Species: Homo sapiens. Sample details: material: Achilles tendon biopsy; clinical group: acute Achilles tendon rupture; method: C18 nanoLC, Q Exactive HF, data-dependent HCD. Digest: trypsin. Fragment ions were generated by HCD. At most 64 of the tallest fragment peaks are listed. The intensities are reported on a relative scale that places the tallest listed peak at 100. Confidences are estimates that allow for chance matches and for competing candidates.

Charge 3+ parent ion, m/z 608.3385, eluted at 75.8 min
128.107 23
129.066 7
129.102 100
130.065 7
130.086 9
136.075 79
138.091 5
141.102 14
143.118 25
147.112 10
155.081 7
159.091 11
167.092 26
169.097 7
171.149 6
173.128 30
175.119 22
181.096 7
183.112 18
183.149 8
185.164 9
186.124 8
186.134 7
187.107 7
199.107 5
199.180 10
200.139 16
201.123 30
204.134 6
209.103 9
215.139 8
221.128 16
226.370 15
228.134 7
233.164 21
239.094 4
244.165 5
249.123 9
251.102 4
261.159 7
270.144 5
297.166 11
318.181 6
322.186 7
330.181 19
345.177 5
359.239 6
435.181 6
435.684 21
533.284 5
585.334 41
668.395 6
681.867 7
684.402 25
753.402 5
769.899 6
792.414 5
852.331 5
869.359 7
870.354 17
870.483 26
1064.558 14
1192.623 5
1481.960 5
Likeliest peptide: VTFLGLQH[Carbamidomethyl]WVPELAR, probable, 90%
PTMs: carbamidomethylation on H8; Molecular formula: C86H131N23O21; Monoisotopic mass: 1821.9890 Da; Share of listed intensity explained: 29%; Measured neutral mass: 1821.994 Da; Residues whose order the peaks leave open: V1-T2, F3-L4, G5-L6, P11-E12, L13-A14
Peak labels:
y1 +R 175.119
y3 +LA 359.239
y5 +PE 585.334
y6 +V 684.402
y7 +W 870.483
y8 +H[Carbamidomethyl] 1064.558
y9 +Q 1192.623
y11++ +GL 681.867
b2 +VT 201.123
b2-H2O 183.112
b3-H2O 330.181
a2 173.128
internal FLG 318.181
Imm-W 159.091